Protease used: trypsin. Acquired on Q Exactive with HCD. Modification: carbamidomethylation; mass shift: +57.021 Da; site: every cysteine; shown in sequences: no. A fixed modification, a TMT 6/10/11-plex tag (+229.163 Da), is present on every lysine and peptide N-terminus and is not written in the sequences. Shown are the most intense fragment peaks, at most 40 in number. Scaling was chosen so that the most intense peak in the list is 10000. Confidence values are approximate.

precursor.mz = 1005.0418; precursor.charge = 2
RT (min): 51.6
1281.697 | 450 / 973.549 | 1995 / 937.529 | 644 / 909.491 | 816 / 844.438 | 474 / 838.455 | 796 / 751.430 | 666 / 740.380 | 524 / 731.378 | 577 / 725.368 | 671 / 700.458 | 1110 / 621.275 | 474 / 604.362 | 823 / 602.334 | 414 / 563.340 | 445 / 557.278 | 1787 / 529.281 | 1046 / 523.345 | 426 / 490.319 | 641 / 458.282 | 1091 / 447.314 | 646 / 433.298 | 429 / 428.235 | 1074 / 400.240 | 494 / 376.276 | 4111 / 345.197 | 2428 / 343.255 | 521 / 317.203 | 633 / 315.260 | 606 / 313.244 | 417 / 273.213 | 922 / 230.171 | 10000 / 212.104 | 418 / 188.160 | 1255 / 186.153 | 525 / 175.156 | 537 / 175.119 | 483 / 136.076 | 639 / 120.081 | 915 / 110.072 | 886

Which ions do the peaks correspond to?
y1 at 376.276 | y2 at 490.319 | y3 at 604.362 | y4 at 751.430 | y6 at 937.529 | b1 at 345.197 | b3 at 621.275 | b2-CH4SO at 428.235 | b3-CH4SO at 557.278 | b5-CH4SO at 725.368 | b6-CH4SO at 838.455 | b7-CH4SO at 909.491 | a1 at 317.203 | F immonium at 120.081 | intact tag at 230.171

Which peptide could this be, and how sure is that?
DM(ox)EPALAVSVFNNK
P(correct): 99%

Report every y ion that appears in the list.
y1, y2, y3, y4 and y6.